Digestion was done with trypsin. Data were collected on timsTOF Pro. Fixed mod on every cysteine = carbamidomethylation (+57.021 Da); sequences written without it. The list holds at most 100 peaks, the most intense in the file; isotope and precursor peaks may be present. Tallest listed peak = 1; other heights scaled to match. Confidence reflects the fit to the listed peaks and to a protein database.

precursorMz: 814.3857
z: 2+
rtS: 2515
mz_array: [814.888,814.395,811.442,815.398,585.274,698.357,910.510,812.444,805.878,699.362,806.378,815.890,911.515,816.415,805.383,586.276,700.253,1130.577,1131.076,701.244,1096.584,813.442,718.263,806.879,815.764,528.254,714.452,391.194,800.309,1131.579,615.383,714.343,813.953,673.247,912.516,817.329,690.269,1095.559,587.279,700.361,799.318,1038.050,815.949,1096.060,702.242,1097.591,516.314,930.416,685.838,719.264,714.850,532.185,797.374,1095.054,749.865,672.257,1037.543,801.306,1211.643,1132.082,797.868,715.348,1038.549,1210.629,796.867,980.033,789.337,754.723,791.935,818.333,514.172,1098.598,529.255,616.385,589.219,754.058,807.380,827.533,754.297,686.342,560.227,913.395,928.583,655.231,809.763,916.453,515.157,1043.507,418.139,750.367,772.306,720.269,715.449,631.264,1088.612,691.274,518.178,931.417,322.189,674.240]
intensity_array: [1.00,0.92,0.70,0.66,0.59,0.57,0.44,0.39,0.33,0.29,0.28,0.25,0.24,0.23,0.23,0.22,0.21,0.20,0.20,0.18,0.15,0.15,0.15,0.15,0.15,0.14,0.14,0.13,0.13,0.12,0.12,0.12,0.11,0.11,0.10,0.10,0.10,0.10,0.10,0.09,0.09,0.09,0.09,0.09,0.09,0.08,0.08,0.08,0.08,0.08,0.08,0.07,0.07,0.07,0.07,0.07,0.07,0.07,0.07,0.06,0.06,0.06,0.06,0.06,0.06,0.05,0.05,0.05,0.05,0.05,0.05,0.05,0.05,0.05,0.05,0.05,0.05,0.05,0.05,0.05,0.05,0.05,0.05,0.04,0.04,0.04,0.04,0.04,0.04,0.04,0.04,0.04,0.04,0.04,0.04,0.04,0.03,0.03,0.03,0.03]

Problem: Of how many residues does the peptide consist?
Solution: Its length is 14 residues.

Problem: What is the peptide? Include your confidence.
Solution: EAGCNWVILGHSER - 99%

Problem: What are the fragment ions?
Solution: y3 391.194 | y4 528.254 | y5 585.274 | y6 698.357 | y7 811.442 | y8 910.510 | y9 1096.584 | y10 1210.629 | y11²⁺ 685.838 | y12²⁺ 714.343 | y13²⁺ 749.865 | b4 418.139 | b5 532.185 | b6 718.263 | b7 817.329 | b8 930.416 | b9 1043.507 | b5-H2O 514.172 | b5-NH3 515.157 | b6-H2O 700.253 | b6-NH3 701.244 | b7-H2O 799.318 | b7-NH3 800.309 | b8-NH3 913.395 | a6 690.269 | a7 789.337 | precursor-H2O²⁺ 805.383 | precursor-NH3²⁺ 805.878 | int GCNW 518.178 | int CNWV 560.227 | y4 13C 529.255 | y5 13C 586.276 | y5 13C2 587.279 | y11²⁺ 13C 686.342 | a6 13C 691.274 | y6 13C 699.362 | y6 13C2 700.361 | b6-NH3 13C 702.242 | y12²⁺ 13C 714.850 | y12²⁺ 13C2 715.348 | b6 13C 719.264 | b6 13C2 720.269 | y13²⁺ 13C 750.367 | b7-NH3 13C 801.306 | precursor-NH3²⁺ 13C 806.378 | precursor-NH3²⁺ 13C2 806.879 | precursor-NH3²⁺ 13C3 807.380 | y7 13C 812.444 | y7 13C2 813.442 | b7 13C 818.333 | y8 13C 911.515 | y8 13C2 912.516 | b8 13C 931.417 | y9 13C 1097.591 | y9 13C2 1098.598 | y10 13C 1211.643